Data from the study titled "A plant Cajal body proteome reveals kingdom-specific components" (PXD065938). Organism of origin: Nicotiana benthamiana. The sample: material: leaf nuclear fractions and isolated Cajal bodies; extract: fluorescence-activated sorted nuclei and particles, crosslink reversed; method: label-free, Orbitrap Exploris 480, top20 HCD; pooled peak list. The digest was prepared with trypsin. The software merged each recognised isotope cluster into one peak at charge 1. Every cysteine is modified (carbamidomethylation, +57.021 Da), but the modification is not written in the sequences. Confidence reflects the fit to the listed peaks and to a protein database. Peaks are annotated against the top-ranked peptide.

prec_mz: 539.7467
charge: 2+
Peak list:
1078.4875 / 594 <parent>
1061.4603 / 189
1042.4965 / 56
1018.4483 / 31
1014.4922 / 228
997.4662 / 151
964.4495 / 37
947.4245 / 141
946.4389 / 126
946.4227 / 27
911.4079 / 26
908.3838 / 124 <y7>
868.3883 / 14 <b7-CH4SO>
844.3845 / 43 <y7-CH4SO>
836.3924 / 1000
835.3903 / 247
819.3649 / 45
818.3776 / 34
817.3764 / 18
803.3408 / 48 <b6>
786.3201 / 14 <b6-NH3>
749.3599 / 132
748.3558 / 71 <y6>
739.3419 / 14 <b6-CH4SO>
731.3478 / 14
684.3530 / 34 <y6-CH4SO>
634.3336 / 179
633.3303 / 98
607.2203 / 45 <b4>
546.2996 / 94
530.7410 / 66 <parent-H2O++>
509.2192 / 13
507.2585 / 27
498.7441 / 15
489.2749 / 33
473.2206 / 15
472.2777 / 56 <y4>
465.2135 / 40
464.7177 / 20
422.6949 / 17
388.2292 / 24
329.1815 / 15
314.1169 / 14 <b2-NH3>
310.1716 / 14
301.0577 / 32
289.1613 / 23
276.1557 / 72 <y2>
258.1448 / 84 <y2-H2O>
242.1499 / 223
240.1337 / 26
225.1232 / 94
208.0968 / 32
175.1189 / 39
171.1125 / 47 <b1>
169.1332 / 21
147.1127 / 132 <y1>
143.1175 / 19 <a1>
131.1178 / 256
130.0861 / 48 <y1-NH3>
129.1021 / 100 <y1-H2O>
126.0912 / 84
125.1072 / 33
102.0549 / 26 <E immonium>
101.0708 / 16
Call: [+42.0106]-KCM[+15.9949]EPVEK
Confidence: tentative
Precursor neutral mass: 1077.479 Da